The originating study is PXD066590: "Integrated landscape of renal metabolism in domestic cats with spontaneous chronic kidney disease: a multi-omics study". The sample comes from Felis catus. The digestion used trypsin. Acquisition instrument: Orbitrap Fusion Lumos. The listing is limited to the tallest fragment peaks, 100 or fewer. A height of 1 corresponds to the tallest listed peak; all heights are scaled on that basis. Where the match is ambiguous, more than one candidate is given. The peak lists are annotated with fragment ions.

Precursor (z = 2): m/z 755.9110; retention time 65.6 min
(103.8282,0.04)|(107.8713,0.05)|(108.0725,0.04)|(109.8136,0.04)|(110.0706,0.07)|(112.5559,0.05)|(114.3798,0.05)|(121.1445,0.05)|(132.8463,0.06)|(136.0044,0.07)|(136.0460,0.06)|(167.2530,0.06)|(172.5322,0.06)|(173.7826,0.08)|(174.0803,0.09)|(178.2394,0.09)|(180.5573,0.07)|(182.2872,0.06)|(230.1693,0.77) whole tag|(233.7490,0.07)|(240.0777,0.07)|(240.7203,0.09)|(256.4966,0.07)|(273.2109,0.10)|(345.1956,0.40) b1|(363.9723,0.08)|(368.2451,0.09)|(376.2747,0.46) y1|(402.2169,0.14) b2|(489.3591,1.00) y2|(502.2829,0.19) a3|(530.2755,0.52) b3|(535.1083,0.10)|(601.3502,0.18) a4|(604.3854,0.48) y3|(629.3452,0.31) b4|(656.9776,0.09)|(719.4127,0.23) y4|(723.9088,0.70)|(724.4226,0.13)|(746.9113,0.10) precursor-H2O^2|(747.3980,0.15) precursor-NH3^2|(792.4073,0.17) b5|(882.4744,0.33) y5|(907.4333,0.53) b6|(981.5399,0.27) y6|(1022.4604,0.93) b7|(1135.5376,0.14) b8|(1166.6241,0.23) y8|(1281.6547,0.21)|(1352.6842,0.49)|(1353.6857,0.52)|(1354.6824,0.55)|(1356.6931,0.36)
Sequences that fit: {"(+229.16)-DGQVYDDLK(+229.16)": "secure, 99%"}
Modifications: a TMT 6/10/11-plex tag on the N-terminus and a TMT 6/10/11-plex tag on K9
Calculated monoisotopic mass: 1509.8081 Da
Precursor error: -0.4 ppm
Share of listed intensity explained: 61%
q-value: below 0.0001
From protein: N-acylglucosamine 2-epimerase (RENBP, A0ABI7VT83)
Location: 77-85
Taxon: Felis catus
Observed mass: 1509.807 Da